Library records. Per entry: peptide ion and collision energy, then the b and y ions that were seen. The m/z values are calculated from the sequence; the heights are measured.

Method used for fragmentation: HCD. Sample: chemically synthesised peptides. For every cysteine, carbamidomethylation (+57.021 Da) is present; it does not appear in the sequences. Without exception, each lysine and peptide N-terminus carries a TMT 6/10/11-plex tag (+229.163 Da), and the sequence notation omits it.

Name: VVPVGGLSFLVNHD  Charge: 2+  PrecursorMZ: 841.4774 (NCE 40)
```text
  271.104 (0.54) y2
  329.239 (1.00) b1
  385.147 (0.24) y3
  428.307 (0.92) b2
  484.215 (0.05) y4
  525.360 (0.05) b3
  597.299 (0.07) y5
  624.428 (0.24) b4
  681.450 (0.11) b5
  738.471 (0.46) b6
  851.555 (0.14) b7
  938.587 (0.29) b8
  1085.656 (0.16) b9
  1198.740 (0.10) b10
```

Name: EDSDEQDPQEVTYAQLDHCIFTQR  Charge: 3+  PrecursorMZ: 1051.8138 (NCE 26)
```text
  474.240 (0.08) b2
  481.237 (0.15) y7++
  551.294 (0.08) y4
  659.322 (0.08) y10++
  676.299 (0.15) b4
  694.841 (0.08) y11++
  776.372 (0.08) y12++
  824.408 (0.15) y6
  826.896 (0.08) y13++
  933.400 (0.15) b6
  961.467 (0.15) y7
  1048.427 (1.00) b7
  1053.507 (0.77) y17++
  1076.494 (0.15) y8
  1189.578 (0.08) y9
  1317.637 (0.08) y10
  1388.674 (0.08) y11
```

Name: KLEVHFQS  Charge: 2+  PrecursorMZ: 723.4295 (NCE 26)
```text
  234.108 (0.03) y2
  381.177 (0.05) y3
  464.815 (0.10) b4++
  518.236 (0.16) y4
  533.345 (1.00) b5++
  587.428 (0.05) b1
  606.879 (0.80) b6++
  617.304 (0.08) y5
  670.908 (0.89) b7++
  700.512 (0.02) b2
  746.347 (0.01) y6
  829.555 (0.17) b3
  859.431 (0.02) y7
  928.623 (0.15) b4
  1065.682 (0.08) b5
  1212.750 (0.01) b6
```

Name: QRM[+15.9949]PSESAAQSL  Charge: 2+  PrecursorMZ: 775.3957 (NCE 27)
```text
  219.134 (0.08) y2
  347.193 (0.10) y3
  358.229 (0.03) b1
  487.750 (0.10) b6++
  514.330 (0.03) b2
  531.266 (0.04) b7++
  566.785 (0.09) b8++
  602.303 (0.21) b9++
  661.365 (0.07) b3
  666.332 (1.00) b10++
  709.848 (0.74) b11++
  889.426 (0.07) y9
  1132.562 (0.05) b8
  1203.599 (0.08) b9
  1331.657 (0.05) b10
```

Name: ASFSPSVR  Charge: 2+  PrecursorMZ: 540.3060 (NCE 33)
```text
  175.119 (1.00) y1
  274.187 (0.08) y2
  301.207 (0.28) b1
  388.239 (0.13) b2
  458.272 (0.14) y4
  535.308 (0.19) b3
  545.304 (0.11) y5
  622.340 (0.66) b4
  692.373 (0.09) y6
  779.405 (0.34) y7
  806.425 (0.48) b6
  905.493 (0.26) b7
```

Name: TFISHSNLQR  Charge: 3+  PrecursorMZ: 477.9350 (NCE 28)
```text
  175.119 (0.13) y1
  303.178 (0.06) y2
  331.218 (0.06) b1
  377.701 (0.40) y6++
  408.234 (0.28) b5++
  416.262 (0.11) y3
  421.217 (0.18) y7++
  451.750 (0.24) b6++
  508.772 (0.13) b7++
  530.305 (0.34) y4
  565.314 (0.08) b8++
  591.370 (0.33) b3
  617.337 (1.00) y5
  629.343 (0.06) b9++
  678.402 (0.61) b4
  754.395 (0.12) y6
  841.427 (0.09) y7
```

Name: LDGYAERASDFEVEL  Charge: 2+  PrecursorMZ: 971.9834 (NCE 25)
```text
  261.145 (0.03) y2
  343.254 (0.14) b1
  360.213 (0.04) y3
  458.281 (0.76) b2
  515.303 (0.03) b3
  517.777 (0.04) b7++
  596.812 (0.04) b9++
  636.324 (0.04) y5
  654.325 (0.98) b10++
  678.366 (0.06) b4
  727.859 (0.05) b11++
  749.403 (0.05) b5
  792.381 (0.52) b12++
  841.915 (0.49) b13++
  878.446 (0.12) b6
  906.436 (1.00) b14++
  1065.521 (0.06) y9
  1194.564 (0.03) y10
  1307.643 (0.04) b10
  1485.686 (0.20) y13
  1600.713 (0.05) y14
```

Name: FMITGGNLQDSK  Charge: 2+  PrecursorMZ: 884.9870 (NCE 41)
```text
  376.276 (0.20) y1
  377.239 (1.00) b1
  463.308 (0.73) y2
  508.279 (0.90) b2
  578.335 (0.17) y3
  621.363 (0.30) b3
  706.393 (0.11) y4
  722.411 (0.12) b4
  779.432 (0.08) b5
  819.477 (0.07) y5
  836.454 (0.09) b6
  933.520 (0.03) y6
  950.497 (0.15) b7
  990.542 (0.04) y7
  1047.563 (0.07) y8
  1063.581 (0.04) b8
  1148.611 (0.07) y9
  1191.639 (0.02) b9
  1261.695 (0.03) y10
  1306.666 (0.03) b10
  1392.735 (0.02) y11
```

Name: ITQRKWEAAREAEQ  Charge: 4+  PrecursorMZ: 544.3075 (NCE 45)
```text
  147.076 (1.00) y1
  343.254 (0.88) b1
  362.578 (0.10) b5+++
  364.734 (0.29) b4++
  424.604 (0.06) b6+++
  444.302 (0.55) b2
  467.619 (0.45) b7+++
  491.298 (0.31) b8+++
  514.977 (0.33) b9+++
  534.956 (0.06) y11+++
  567.010 (0.06) b10+++
  572.361 (0.29) b3
  577.643 (0.04) y12+++
  610.025 (0.06) b11+++
  611.325 (0.04) y13+++
  632.300 (0.08) y5
  700.924 (0.06) b7++
  703.337 (0.14) y6
  723.881 (0.10) y10++
  728.462 (0.20) b4
  736.443 (0.04) b8++
  771.961 (0.16) b9++
  774.374 (0.43) y7
  903.417 (0.18) y8
  1089.496 (0.18) y9
```

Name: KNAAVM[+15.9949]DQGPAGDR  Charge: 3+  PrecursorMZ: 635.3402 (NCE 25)
```text
  175.119 (0.27) y1
  386.758 (0.09) b3++
  422.276 (0.18) b4++
  471.810 (0.18) b5++
  602.842 (1.00) b7++
  666.871 (0.18) b8++
  695.382 (0.09) b9++
  700.337 (0.55) y7
  865.451 (0.36) b13++
  962.400 (0.09) y9
```

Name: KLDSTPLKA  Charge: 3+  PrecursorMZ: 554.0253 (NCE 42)
```text
  294.218 (0.12) b1++
  329.228 (0.04) y4++
  350.760 (0.05) b2++
  408.273 (1.00) b3++
  447.313 (0.27) y2
  451.789 (0.18) b4++
  502.313 (0.21) b5++
  550.839 (0.02) b6++
  560.397 (0.13) y3
  587.428 (0.08) b1
  607.381 (0.06) b7++
  657.450 (0.45) y4
  700.512 (0.01) b2
  758.497 (0.04) y5
  815.539 (0.10) b3
  845.529 (0.14) y6
  902.571 (0.05) b4
  960.556 (0.04) y7
  1003.619 (0.06) b5
  1073.640 (0.05) y8
  1213.756 (0.03) b7
```